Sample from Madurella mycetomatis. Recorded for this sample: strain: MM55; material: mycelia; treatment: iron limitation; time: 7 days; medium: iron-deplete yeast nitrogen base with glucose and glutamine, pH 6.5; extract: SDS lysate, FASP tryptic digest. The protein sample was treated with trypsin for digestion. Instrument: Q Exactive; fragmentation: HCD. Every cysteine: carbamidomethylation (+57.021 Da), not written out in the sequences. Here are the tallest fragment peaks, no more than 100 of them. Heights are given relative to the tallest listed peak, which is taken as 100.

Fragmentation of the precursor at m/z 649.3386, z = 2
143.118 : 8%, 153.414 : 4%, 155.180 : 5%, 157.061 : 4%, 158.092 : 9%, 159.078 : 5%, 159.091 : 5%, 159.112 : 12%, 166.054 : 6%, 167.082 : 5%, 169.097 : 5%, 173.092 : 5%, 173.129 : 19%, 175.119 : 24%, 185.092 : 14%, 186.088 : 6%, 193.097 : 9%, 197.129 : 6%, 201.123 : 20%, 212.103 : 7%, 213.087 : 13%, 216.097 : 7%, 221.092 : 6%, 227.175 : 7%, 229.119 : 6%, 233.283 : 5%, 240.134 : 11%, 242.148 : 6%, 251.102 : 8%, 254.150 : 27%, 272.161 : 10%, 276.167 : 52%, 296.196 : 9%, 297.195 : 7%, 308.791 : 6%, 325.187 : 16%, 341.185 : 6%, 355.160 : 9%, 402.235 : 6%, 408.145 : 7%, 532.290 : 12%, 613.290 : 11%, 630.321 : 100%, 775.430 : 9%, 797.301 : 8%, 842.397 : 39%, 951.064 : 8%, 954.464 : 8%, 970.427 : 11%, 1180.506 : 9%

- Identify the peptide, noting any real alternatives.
  ASILAPDPAADTR
Certainty: almost certain, 99%

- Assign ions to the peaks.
  158.09  y1-17
159.08  b2
169.10  int AP
173.13  int SI-28
175.12  y1
185.09  int PD-28
201.12  int SI
213.09  int PD
227.18  int IL
240.13  int PAA
254.15  b3-18
272.16  b3
276.17  y2
355.16  int DPAA
613.29  y6-17
630.32  y6
842.40  y8

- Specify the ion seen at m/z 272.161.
  m/z 272.161 = b3; the first 3 residues (ASI), charge 1+.

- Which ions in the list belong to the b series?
  b2 and b3.

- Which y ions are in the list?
  y1, y2, y6 and y8.

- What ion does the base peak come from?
  m/z 630.321, ion y6, the last 6 residues (PAADTR), charge 1+.